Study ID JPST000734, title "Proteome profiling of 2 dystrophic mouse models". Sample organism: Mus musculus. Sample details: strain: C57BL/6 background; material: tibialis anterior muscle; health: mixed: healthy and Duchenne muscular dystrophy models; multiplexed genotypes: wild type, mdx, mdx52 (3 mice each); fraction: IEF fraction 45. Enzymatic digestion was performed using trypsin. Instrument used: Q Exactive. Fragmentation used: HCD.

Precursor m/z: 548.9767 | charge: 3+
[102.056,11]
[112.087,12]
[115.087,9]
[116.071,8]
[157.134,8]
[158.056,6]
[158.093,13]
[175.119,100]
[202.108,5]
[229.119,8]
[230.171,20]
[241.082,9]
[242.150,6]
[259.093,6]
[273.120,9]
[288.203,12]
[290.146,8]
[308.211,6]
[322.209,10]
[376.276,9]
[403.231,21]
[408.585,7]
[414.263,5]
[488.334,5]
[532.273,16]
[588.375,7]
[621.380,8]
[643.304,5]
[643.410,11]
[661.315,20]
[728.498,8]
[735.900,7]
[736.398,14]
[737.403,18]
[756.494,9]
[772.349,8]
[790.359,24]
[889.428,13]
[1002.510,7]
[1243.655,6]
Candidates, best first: not identified